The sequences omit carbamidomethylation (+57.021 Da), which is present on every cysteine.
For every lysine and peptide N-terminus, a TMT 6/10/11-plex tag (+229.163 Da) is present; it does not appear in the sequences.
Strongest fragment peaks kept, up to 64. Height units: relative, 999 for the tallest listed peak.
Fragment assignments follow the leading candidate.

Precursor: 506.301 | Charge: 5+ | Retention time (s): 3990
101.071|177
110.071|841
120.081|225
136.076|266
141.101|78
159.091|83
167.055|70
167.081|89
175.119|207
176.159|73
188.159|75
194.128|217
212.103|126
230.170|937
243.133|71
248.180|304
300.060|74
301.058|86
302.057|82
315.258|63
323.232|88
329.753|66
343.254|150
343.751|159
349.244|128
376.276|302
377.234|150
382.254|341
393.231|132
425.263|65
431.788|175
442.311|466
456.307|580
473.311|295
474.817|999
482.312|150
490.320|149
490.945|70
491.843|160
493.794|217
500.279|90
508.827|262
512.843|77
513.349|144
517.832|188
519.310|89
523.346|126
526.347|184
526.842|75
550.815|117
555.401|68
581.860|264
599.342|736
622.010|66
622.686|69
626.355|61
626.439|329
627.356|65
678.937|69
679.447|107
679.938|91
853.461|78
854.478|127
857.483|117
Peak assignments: 230.170 -> intact tag, 110.071 -> H immonium, 599.342 -> y8^2+, 382.254 -> b5^2+, 626.439 -> b4, 473.311 -> b7-18^2+, 581.860 -> b9^2+, 508.827 -> b8-18^2+, 493.794 -> y6^2+, 175.119 -> y1, 517.832 -> b8^2+, 101.071 -> Q immonium, 431.788 -> b6^2+, 482.312 -> b7^2+, 550.815 -> y7^2+, 323.232 -> y3^2+, 555.401 -> b3
Peptide call: VILAHVTAQPAPNPEDLKR, 98%
Elemental formula: C108[13C]8H193N29[15N]2O31; Calculated monoisotopic mass: 2526.4688 Da; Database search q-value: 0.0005; Taxon: Bos taurus; Observed mass: 2526.469 Da

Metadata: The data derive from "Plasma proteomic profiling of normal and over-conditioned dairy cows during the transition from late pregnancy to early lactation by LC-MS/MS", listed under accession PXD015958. The sample was sourced from Bos taurus. Experimental condition: strain: Holstein; material: blood plasma. enzyme=trypsin. Run on Q Exactive Plus.